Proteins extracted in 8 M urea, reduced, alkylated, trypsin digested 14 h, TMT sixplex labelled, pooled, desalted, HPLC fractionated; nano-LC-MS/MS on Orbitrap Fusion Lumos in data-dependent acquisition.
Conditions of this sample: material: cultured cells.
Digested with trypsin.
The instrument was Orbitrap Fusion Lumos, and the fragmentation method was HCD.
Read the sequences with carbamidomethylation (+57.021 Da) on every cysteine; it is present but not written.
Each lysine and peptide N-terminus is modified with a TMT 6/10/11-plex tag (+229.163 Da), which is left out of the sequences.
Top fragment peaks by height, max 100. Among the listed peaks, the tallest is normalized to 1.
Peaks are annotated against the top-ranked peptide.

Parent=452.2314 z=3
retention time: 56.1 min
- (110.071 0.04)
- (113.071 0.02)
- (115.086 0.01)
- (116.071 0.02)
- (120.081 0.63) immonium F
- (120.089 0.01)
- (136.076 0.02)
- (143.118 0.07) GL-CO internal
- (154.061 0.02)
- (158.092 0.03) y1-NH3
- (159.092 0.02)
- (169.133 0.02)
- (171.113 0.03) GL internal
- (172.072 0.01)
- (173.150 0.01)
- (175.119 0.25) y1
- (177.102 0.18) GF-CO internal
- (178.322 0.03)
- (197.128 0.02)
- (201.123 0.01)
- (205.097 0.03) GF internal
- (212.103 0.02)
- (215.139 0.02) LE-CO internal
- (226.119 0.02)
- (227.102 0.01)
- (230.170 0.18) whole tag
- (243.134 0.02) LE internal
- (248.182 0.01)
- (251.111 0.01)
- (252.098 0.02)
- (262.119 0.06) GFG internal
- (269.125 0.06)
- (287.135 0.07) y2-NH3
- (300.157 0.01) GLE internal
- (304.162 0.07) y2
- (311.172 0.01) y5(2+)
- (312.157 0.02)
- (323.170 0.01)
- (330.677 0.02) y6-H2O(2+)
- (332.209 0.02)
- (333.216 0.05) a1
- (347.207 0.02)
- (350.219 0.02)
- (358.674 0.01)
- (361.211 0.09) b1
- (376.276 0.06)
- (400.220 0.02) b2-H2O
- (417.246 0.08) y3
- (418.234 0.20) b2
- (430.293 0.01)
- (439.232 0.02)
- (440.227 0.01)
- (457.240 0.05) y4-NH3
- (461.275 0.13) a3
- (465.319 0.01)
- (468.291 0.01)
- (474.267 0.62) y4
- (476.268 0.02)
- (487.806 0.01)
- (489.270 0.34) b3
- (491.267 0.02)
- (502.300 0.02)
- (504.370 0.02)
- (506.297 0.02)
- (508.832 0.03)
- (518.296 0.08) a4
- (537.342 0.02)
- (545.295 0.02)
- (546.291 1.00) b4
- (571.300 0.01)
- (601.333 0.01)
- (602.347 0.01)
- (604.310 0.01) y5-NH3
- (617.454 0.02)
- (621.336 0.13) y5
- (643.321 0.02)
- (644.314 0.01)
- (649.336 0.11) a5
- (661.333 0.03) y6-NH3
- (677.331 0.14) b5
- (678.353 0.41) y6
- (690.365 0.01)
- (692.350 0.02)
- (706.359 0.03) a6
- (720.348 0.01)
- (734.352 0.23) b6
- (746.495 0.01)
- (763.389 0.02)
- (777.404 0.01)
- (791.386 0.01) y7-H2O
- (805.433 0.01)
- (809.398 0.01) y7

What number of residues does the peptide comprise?
A total of 11 residues.

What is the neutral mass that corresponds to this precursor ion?
1353.672 Da; that is (m/z − 1.00728) times 3.

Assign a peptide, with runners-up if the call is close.
- MGAGMGFGLER [99%]